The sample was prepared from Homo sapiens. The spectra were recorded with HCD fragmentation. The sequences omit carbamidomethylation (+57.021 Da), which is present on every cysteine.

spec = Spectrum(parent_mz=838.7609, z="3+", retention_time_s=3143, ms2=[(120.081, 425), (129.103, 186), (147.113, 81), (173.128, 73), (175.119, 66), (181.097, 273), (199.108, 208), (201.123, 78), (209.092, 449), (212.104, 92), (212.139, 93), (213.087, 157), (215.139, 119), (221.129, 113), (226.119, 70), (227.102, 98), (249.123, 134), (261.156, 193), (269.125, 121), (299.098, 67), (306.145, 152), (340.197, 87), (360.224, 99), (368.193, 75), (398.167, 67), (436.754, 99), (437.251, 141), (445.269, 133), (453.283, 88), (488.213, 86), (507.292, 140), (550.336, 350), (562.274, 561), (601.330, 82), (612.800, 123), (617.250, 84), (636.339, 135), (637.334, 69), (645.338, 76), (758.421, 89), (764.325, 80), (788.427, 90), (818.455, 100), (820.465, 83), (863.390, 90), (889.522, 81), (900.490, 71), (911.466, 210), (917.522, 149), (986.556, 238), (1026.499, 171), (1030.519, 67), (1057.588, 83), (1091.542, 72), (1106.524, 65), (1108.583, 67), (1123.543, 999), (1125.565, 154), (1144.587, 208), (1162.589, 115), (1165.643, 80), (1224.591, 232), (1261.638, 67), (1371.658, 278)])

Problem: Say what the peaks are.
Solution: 147.113 -> y1 +K; 261.156 -> y2 +N; 360.224 -> y3 +V; 507.292 -> y4 +F; 636.339 -> y5 +E; 911.466 -> y7 +FQ; 1026.499 -> y8 +D; 1123.543 -> y9 +P; 562.274 -> y9^2; 1224.591 -> y10 +T; 612.800 -> y10^2; 1371.658 -> y11 +F; 437.251 -> b8^2; 129.103 -> y1-H2O; 1106.524 -> y9-NH3; 1030.519 -> y18-NH3^2; 645.338 -> b6-H2O; 758.421 -> b7-H2O; 637.334 -> b12-NH3^2; 181.097 -> int(TP-H2O); 199.108 -> int(TP); 209.092 -> int(EP-H2O); 212.104 -> int(PN); 213.087 -> int(PD); 221.129 -> int(FT-CO); 227.102 -> int(EP); 249.123 -> int(FT); 269.125 -> int(PNG); 368.193 -> int(PNGV); 453.283 -> int(KLPN); 488.213 -> int(PDFQ); 550.336 -> int(PKLPN); 764.325 -> int(PDFQEF); 120.081 -> imm(F)

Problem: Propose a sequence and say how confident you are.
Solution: NEPPPKLPNGVFTPDFQEFVNK
Estimated confidence: 0.99
Competing matches: n/a

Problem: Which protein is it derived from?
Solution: Dual specificity mitogen-activated protein kinase kinase 2 (MAP2K2, P36507), residues 327 to 348.

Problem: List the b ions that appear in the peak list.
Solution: b8.